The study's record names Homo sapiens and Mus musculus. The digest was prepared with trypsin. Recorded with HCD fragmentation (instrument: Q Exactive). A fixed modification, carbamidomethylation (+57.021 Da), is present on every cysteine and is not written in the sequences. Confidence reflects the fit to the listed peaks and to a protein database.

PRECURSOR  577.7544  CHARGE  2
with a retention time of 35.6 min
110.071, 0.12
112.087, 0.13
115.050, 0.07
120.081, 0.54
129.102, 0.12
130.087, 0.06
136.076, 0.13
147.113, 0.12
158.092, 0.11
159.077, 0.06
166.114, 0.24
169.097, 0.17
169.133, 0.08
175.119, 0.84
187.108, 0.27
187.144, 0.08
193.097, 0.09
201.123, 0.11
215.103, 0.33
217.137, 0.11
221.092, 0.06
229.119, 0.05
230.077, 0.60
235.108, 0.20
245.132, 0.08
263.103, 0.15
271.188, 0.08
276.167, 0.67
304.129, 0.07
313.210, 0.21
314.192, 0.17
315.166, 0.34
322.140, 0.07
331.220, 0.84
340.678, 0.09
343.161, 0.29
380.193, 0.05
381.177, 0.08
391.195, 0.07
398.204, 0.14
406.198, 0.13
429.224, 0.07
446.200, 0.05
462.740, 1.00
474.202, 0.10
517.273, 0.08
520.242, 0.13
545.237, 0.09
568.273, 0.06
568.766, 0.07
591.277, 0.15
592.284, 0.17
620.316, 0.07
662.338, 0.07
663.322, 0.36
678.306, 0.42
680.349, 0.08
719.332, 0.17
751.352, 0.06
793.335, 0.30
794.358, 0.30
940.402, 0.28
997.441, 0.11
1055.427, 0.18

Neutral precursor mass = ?
The expression (m/z − 1.00728) × 2 evaluates to 1153.494 Da.

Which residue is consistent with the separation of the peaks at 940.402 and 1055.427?
Peak-to-peak difference 115.025; matches aspartate (D), residue mass 115.027.

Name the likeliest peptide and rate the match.
VDFDSAEDTR, 0.99

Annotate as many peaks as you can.
175.119 [y1], 276.167 [y2], 120.081 [immonium F], 678.306 [y6], 215.103 [b2], 793.335 [y7], 940.402 [y8], 187.108 [a2], 1055.427 [y9], 591.277 [y5], 520.242 [y4], 112.087 [immonium R-NH3], 158.092 [y1-NH3], 391.195 [y3]

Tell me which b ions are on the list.
b2.

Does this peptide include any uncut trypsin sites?
No site was missed.

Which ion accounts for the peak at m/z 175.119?
At m/z 175.119: y1, corresponding to the last residue (R), charge 1+.